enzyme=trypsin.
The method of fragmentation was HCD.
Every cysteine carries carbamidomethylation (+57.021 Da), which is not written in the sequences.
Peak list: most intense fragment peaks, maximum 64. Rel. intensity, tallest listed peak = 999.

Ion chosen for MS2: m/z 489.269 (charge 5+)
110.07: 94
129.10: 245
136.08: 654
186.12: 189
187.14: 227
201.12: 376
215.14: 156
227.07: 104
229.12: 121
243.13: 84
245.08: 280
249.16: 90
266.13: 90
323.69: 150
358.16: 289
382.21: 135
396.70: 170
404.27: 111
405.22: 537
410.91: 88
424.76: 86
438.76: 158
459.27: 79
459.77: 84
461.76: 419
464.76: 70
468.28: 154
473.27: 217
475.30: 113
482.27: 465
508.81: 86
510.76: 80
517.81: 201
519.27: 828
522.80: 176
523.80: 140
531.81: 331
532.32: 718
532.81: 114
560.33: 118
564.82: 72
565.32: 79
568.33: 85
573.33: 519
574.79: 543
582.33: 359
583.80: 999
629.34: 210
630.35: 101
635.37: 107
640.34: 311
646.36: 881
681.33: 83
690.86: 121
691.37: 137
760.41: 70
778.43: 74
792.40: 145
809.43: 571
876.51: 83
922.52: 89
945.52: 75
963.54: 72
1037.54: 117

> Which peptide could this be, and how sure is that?
GKNVVHQLSVTLEDLYNGATRK (near certain, 99%)

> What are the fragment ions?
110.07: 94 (imm H)
129.10: 245 (y1-H2O)
136.08: 654 (imm Y)
186.12: 189 (b2)
187.14: 227 (internal-TL-CO)
201.12: 376 (internal-LS)
215.14: 156 (internal-TL)
227.07: 104 (internal-ED-H2O)
229.12: 121 (internal-DL)
243.13: 84 (internal-LE)
245.08: 280 (internal-ED)
249.16: 90 (unassigned)
266.13: 90 (internal-HQ)
323.69: 150 (y6^2)
358.16: 289 (internal-LED)
382.21: 135 (b7^2)
396.70: 170 (y7-NH3^2)
404.27: 111 (unassigned)
405.22: 537 (y7^2)
410.91: 88 (unassigned)
424.76: 86 (unassigned)
438.76: 158 (b8^2)
459.27: 79 (unassigned)
459.77: 84 (unassigned)
461.76: 419 (y8^2)
464.76: 70 (unassigned)
468.28: 154 (unassigned)
473.27: 217 (b9-H2O^2)
475.30: 113 (y4)
482.27: 465 (b9^2)
508.81: 86 (unassigned)
510.76: 80 (y9-NH3^2)
517.81: 201 (unassigned)
519.27: 828 (y9^2)
522.80: 176 (b10-H2O^2)
523.80: 140 (unassigned)
531.81: 331 (b10^2)
532.32: 718 (y5)
532.81: 114 (unassigned)
560.33: 118 (unassigned)
564.82: 72 (unassigned)
565.32: 79 (unassigned)
568.33: 85 (unassigned)
573.33: 519 (b11-H2O^2)
574.79: 543 (y10-H2O^2)
582.33: 359 (b11^2)
583.80: 999 (y10^2)
629.34: 210 (y6-NH3)
630.35: 101 (unassigned)
635.37: 107 (b6)
640.34: 311 (y11^2)
646.36: 881 (y6)
681.33: 83 (unassigned)
690.86: 121 (y12^2)
691.37: 137 (unassigned)
760.41: 70 (unassigned)
778.43: 74 (unassigned)
792.40: 145 (y7-NH3)
809.43: 571 (y7)
876.51: 83 (b8)
922.52: 89 (y8)
945.52: 75 (b9-H2O)
963.54: 72 (b9)
1037.54: 117 (y9)

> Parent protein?
DnaJ homolog subfamily A member 1 (DNAJA1, P31689), residues 104 to 125.